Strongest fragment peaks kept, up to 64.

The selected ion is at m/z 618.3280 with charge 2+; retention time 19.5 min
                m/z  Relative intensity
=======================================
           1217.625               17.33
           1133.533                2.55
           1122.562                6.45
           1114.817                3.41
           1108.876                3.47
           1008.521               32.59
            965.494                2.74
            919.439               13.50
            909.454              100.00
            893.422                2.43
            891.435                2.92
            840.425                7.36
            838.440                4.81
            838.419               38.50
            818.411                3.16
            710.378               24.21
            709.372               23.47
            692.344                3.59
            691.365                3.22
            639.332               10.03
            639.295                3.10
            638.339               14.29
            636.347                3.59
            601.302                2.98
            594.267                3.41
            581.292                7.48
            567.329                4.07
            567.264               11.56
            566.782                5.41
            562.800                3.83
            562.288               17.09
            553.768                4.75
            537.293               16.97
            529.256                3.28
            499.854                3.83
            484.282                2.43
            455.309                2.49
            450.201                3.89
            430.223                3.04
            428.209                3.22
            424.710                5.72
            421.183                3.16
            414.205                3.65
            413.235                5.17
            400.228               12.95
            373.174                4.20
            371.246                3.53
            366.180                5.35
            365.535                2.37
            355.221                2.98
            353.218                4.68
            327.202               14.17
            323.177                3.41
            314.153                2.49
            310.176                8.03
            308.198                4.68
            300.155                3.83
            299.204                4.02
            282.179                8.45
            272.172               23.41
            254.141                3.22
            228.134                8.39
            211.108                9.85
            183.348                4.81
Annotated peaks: y8 at 909.454 | y7 at 838.419 | y9 at 1008.521 | y6 at 709.372 | y2 at 272.172 | y4 at 537.293 | y5 at 638.339 | b3 at 327.202 | y3 at 400.228 | b2-17 at 211.108 | b2 at 228.134 | b3-17 at 310.176 | b6-17 at 581.292 | y10 at 1122.562 | int AEAT at 373.174 | a3 at 299.204 | int VAE at 300.155 | y6-17 at 692.344 | y6-18 at 691.365 | b8-18 at 818.411 | y8-18 at 891.435
Match: LNVAEATHQPR
Chance of being right: 0.99
Runners-up: none found
PTMs: none
Molecular formula: C52H86N18O17
Calculated monoisotopic mass: 1234.6418 Da
Error: -0.3 ppm
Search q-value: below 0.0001
From protein: Glutathione hydrolase proenzyme (CCNA_01035, A0A0H3C5B7)
Organism: Caulobacter vibrioides
Neutral mass: 1234.641 Da
Order not shown by the fragments: P10-R11

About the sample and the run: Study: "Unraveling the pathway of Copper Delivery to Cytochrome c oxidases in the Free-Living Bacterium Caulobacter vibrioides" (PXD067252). Sample organism: Caulobacter vibrioides NA1000. Sample details: strain: NA1000; material: whole cells. The enzyme used for digestion was trypsin. Instrument | timsTOF Pro.